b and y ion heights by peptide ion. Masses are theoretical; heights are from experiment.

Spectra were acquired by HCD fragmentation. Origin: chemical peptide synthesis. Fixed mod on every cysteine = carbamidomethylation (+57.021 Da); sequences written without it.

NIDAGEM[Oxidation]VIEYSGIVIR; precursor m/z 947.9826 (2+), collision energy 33
1) 175.12 | 50.5 y1
2) 228.13 | 44.5 b2
3) 288.20 | 10.1 y2
4) 343.16 | 45.8 b3
5) 387.27 | 24.6 y3
6) 414.20 | 5.4 b4
7) 557.38 | 18.3 y5
8) 644.41 | 40.1 y6
9) 747.30 | 7.2 b7
10) 807.47 | 55.7 y7
11) 846.37 | 8.1 b8
12) 936.51 | 100.0 y8
13) 1049.60 | 93.2 y9
14) 1148.67 | 43.1 y10
15) 1295.70 | 20.9 y11
16) 1481.77 | 17.8 y13

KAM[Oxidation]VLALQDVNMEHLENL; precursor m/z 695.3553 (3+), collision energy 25
1) 132.10 | 22.2 y1
2) 200.14 | 4.5 b2
3) 246.14 | 39.3 y2
4) 372.23 | 14.4 b7 2+
5) 446.24 | 5.7 b4
6) 493.77 | 23.5 b9 2+
7) 543.30 | 10.2 b10 2+
8) 559.33 | 18.6 b5
9) 600.33 | 6.4 b11 2+
10) 625.33 | 6.1 y5
11) 630.36 | 65.4 b6
12) 743.45 | 41.1 b7
13) 798.90 | 16.1 b14 2+
14) 855.44 | 16.8 b15 2+
15) 885.41 | 13.6 y7
16) 919.96 | 100.0 b16 2+
17) 976.98 | 68.3 b17 2+
18) 978.48 | 27.1 y17 2+
19) 986.53 | 44.8 b9
20) 999.46 | 46.1 y8
21) 1085.60 | 8.4 b10
22) 1098.52 | 6.8 y9

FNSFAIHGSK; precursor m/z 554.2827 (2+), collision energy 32
1) 147.11 | 10.5 y1
2) 234.14 | 5.4 y2
3) 262.12 | 76.0 b2
4) 291.17 | 41.2 y3
5) 306.68 | 1.8 y6 2+
6) 349.15 | 22.4 b3
7) 380.21 | 4.9 y7 2+
8) 423.73 | 12.1 y8 2+
9) 428.23 | 91.8 y4
10) 437.71 | 6.6 b8 2+
11) 480.75 | 16.0 y9 2+
12) 496.22 | 1.4 b4
13) 541.31 | 33.4 y5
14) 567.26 | 2.8 b5
15) 612.35 | 74.9 y6
16) 680.34 | 0.8 b6
17) 759.41 | 43.6 y7
18) 817.40 | 2.8 b7
19) 846.45 | 100.0 y8
20) 874.42 | 3.6 b8
21) 960.49 | 26.9 y9

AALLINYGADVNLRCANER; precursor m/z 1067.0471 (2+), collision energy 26
1) 175.12 | 28.8 y1
2) 256.17 | 30.4 b3
3) 369.25 | 34.9 b4
4) 482.33 | 20.6 b5
5) 566.29 | 100.0 y9 2+
6) 649.27 | 17.1 y5
7) 759.44 | 19.8 b7
8) 769.36 | 27.0 y13 2+
9) 826.38 | 11.4 y14 2+
10) 939.47 | 10.6 y16 2+
11) 996.01 | 23.3 y17 2+
12) 1002.53 | 39.6 b10
13) 1131.57 | 98.7 y9
14) 1958.98 | 19.3 b18

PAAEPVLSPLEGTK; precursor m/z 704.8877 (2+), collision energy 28
1) 147.11 | 8.2 y1
2) 169.10 | 33.7 b2
3) 240.13 | 32.6 b3
4) 305.18 | 3.8 y3
5) 369.18 | 88.5 b4
6) 434.22 | 1.8 y4
7) 466.23 | 2.4 b5
8) 520.80 | 13.8 y10 2+
9) 547.31 | 2.0 y5
10) 565.30 | 5.3 b6
11) 644.36 | 13.3 y6
12) 678.38 | 5.7 b7
13) 731.39 | 16.4 y7
14) 765.41 | 2.7 b8
15) 844.48 | 11.8 y8
16) 943.55 | 6.9 y9
17) 1040.60 | 100.0 y10
18) 1169.64 | 9.0 y11
19) 1240.68 | 15.5 y12
20) 1311.72 | 4.2 y13

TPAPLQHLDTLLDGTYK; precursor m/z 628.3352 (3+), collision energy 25
1) 147.11 | 2.7 y1
2) 199.11 | 29.1 b2
3) 270.14 | 27.9 b3
4) 310.18 | 3.3 y2
5) 348.68 | 0.8 y6 2+
6) 367.20 | 0.8 b4
7) 373.20 | 11.5 b7 2+
8) 405.22 | 0.6 y7 2+
9) 411.22 | 0.6 y3
10) 429.75 | 8.5 b8 2+
11) 455.75 | 0.7 y8 2+
12) 468.25 | 11.3 y4
13) 480.28 | 0.7 b5
14) 487.26 | 10.8 b9 2+
15) 537.78 | 5.9 b10 2+
16) 569.80 | 0.9 y10 2+
17) 583.27 | 9.6 y5
18) 594.32 | 5.4 b11 2+
19) 608.34 | 3.7 b6
20) 638.33 | 5.4 y11 2+
21) 650.87 | 1.4 b12 2+
22) 696.36 | 13.4 y6
23) 702.36 | 3.7 y12 2+
24) 708.38 | 4.7 b13 2+
25) 736.89 | 0.8 b14 2+
26) 745.40 | 5.2 b7
27) 758.90 | 4.6 y13 2+
28) 787.41 | 0.8 b15 2+
29) 807.43 | 100.0 y14 2+
30) 809.44 | 5.2 y7
31) 842.95 | 56.6 y15 2+
32) 868.95 | 0.4 b16 2+
33) 891.48 | 14.1 y16 2+
34) 910.49 | 7.8 y8
35) 973.51 | 0.8 b9
36) 1025.52 | 16.6 y9
37) 1074.56 | 0.6 b10
38) 1138.60 | 5.7 y10
39) 1275.66 | 3.4 y11
40) 1403.72 | 0.5 y12

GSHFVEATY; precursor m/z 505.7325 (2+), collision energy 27
1) 182.08 | 100.0 y1
2) 282.12 | 5.1 b3
3) 283.13 | 20.1 y2
4) 329.15 | 3.1 b6 2+
5) 429.19 | 8.9 b4
6) 528.26 | 8.5 b5
7) 657.30 | 11.0 b6
8) 728.34 | 22.2 b7
9) 729.35 | 6.8 y6
10) 829.38 | 18.9 b8

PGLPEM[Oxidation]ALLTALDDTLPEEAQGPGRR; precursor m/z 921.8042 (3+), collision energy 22
1) 155.08 | 44.7 b2
2) 175.12 | 6.7 y1
3) 268.17 | 100.0 b3
4) 365.22 | 6.9 b4
5) 371.21 | 10.0 y7 2+
6) 435.73 | 8.8 y8 2+
7) 494.26 | 15.0 b5
8) 548.78 | 11.7 y10 2+
9) 605.32 | 2.3 y11 2+
10) 641.30 | 8.1 b6
11) 655.84 | 35.0 y12 2+
12) 712.33 | 8.6 b7
13) 713.36 | 32.6 y13 2+
14) 770.87 | 7.9 y14 2+
15) 825.42 | 11.7 b8
16) 827.41 | 15.2 y15 2+
17) 862.93 | 15.5 y16 2+
18) 870.45 | 48.4 y8
19) 913.46 | 41.1 y17 2+
20) 938.50 | 9.0 b9
21) 970.00 | 31.8 y18 2+
22) 1026.54 | 16.7 y19 2+
23) 1062.06 | 13.6 y20 2+
24) 1110.59 | 4.0 b11
25) 1135.58 | 15.7 y21 2+
26) 1248.62 | 99.5 y23 2+
27) 1333.68 | 4.8 y25 2+
28) 1338.70 | 5.6 b13
29) 1453.72 | 5.1 b14

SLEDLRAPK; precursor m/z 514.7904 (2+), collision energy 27
1) 147.11 | 2.8 y1
2) 201.12 | 59.3 b2
3) 244.17 | 16.7 y2
4) 292.70 | 2.7 y5 2+
5) 315.20 | 6.3 y3
6) 330.17 | 6.9 b3
7) 350.21 | 3.9 y6 2+
8) 357.69 | 0.8 b6 2+
9) 393.21 | 4.4 b7 2+
10) 414.73 | 38.9 y7 2+
11) 441.74 | 2.5 b8 2+
12) 445.19 | 8.7 b4
13) 471.27 | 25.1 y8 2+
14) 558.28 | 1.1 b5
15) 584.39 | 34.4 y5
16) 699.41 | 41.5 y6
17) 714.38 | 8.8 b6
18) 785.42 | 21.0 b7
19) 828.46 | 100.0 y7
20) 882.47 | 1.6 b8
21) 941.54 | 0.7 y8

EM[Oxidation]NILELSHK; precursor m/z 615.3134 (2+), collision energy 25
1) 147.11 | 6.6 y1
2) 277.09 | 17.6 b2
3) 284.17 | 8.5 y2
4) 371.20 | 19.3 y3
5) 391.13 | 10.6 b3
6) 420.25 | 0.9 y7 2+
7) 477.27 | 7.4 y8 2+
8) 484.29 | 22.2 y4
9) 504.21 | 14.6 b4
10) 550.79 | 10.5 y9 2+
11) 613.33 | 40.7 y5
12) 617.30 | 4.3 b5
13) 726.41 | 100.0 y6
14) 746.34 | 3.5 b6
15) 839.50 | 11.6 y7
16) 859.42 | 1.4 b7
17) 946.46 | 1.3 b8
18) 953.54 | 35.7 y8
19) 1083.51 | 2.2 b9

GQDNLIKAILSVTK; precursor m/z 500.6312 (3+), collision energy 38
1) 147.11 | 40.5 y1
2) 186.09 | 41.0 b2
3) 217.63 | 0.8 y4 2+
4) 248.16 | 100.0 y2
5) 274.18 | 1.7 y5 2+
6) 301.11 | 4.7 b3
7) 330.72 | 0.7 y6 2+
8) 347.23 | 21.3 y3
9) 415.16 | 2.5 b4
10) 430.28 | 18.0 y8 2+
11) 434.26 | 69.2 y4
12) 486.83 | 5.7 y9 2+
13) 528.24 | 6.8 b5
14) 543.37 | 4.7 y10 2+
15) 547.34 | 74.1 y5
16) 600.39 | 7.3 y11 2+
17) 641.33 | 3.2 b6
18) 657.90 | 21.4 y12 2+
19) 660.43 | 32.0 y6
20) 731.47 | 68.4 y7
21) 840.46 | 10.4 b8
22) 859.56 | 50.8 y8
23) 953.54 | 2.7 b9
24) 972.65 | 15.5 y9
25) 1085.73 | 1.0 y10